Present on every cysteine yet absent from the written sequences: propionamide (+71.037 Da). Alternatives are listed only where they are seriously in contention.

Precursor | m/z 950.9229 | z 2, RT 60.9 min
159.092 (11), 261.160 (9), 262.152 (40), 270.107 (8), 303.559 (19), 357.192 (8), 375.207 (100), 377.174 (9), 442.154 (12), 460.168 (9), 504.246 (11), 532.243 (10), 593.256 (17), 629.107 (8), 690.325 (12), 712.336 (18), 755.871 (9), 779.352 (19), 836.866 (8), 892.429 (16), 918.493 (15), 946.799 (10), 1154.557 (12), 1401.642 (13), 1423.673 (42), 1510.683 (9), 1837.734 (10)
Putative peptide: DSSTSPGDYVLSVSEN(deam)SR
Certainty: very likely
PTMs: deamidation on N16
Calculated mass: 1899.8334 Da
Precursor error: -1.1 ppm
Matched intensity: 45%
Cleavages seen: 8 of 17
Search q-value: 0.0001
From protein: Adapter molecule crk (CRK, E1BQ32)
Location: 112-129
Species: Bos taurus
Measured neutral mass: 1899.831 Da
Annotation: 262.15: y2 | 270.11: PGD internal | 377.17: y3 | 460.17: b5-H2O | 532.24: PGDYV internal | 593.26: y5 | 712.34: y13^2 | 779.35: y7 | 892.43: y8 | 1154.56: y10 | 1423.67: y13 | 1510.68: y14

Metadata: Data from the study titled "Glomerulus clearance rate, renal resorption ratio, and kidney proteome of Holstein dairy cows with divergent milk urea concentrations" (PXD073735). Species of origin: Bos taurus. Enzyme: trypsin. Measurements were performed with Q Exactive HF as the instrument.